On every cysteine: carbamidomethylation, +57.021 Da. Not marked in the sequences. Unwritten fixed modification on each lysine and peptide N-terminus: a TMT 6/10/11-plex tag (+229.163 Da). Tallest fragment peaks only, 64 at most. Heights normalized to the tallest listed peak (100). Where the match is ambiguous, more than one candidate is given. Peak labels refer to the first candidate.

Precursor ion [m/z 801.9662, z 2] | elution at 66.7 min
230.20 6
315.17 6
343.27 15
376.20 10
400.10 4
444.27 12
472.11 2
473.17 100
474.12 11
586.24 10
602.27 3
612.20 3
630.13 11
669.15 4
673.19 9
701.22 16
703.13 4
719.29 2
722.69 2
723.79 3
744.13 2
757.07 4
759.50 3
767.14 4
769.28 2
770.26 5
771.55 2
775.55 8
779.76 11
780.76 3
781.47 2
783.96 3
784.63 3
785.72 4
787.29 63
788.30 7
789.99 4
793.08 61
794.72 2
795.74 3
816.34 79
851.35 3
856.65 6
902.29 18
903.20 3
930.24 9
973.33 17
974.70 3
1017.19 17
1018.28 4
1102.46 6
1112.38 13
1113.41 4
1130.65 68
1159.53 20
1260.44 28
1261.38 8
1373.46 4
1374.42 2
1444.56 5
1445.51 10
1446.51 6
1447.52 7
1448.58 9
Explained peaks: 376.20 y(1), 473.17 y(2), 586.24 y(3), 787.29 y(5), 902.29 y(6), 973.33 y(7), 1159.53 y(8), 1260.44 y(9), 343.27 b(1), 444.27 b(2), 630.13 b(3), 701.22 b(4), 816.34 b(5), 930.24 b(6), 1017.19 b(7), 1130.65 b(8), 769.28 y(5)-H2O, 770.26 y(5)-NH3, 612.20 b(3)-H2O, 1112.38 b(8)-H2O, 315.17 a(1), 602.27 a(3), 1102.46 a(8), 673.19 y(4) or a(4), 793.08 prec-H2O++, 474.12 y(2) iso1, 903.20 y(6) iso1, 1018.28 b(7) iso1, 1261.38 y(9) iso1
Peptide matches: {"ITWADNSLPK": "99%"}
Modified residues: only the fixed ones
Precursor error: -0.3 ppm
Backbone bonds with an ion: 9 of 9
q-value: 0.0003
Neutral mass: 1601.918 Da
Order not fixed by the main ion series: none

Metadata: Material from Mus musculus was analysed. Proteins were cut into peptides with trypsin. Fragmented by CID. MS2 resolution: low (0.5 m/z tolerance).